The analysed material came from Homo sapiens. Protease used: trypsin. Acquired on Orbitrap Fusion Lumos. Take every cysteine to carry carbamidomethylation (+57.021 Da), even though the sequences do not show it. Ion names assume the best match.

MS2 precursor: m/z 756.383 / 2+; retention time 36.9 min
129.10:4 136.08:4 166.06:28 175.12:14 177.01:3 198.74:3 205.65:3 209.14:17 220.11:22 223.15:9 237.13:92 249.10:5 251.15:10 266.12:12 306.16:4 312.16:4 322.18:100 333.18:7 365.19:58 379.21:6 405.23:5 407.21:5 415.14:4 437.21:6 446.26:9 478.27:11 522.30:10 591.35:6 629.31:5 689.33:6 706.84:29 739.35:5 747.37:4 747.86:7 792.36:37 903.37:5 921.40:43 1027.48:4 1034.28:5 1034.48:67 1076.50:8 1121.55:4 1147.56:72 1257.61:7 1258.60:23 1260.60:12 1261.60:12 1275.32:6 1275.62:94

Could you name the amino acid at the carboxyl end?
That is arginine (R).

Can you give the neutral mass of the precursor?
Mass (neutral) 1510.751 Da, computed as (m/z − 1.00728) × 2.

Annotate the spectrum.
175.12 = y1, 306.16 = y2, 405.23 = y3, 792.36 = y7, 921.40 = y8, 1034.48 = y9, 1147.56 = y10, 1275.62 = y11, 706.84 = y12(2+), 237.13 = b2, 365.19 = b3, 478.27 = b4, 591.35 = b5, 1257.61 = y11-H2O, 1258.60 = y11-NH3, 629.31 = y11-H2O(2+), 209.14 = a2, 747.37 = parent-H2O(2+), 747.86 = parent-NH3(2+), 266.12 = internal HQ

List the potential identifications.
VHQILEGSNEVMR
Confidence: very high, 99%

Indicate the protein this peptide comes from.
Isobutyryl-CoA dehydrogenase, mitochondrial (ACAD8, Q9UKU7), residues 393 to 405.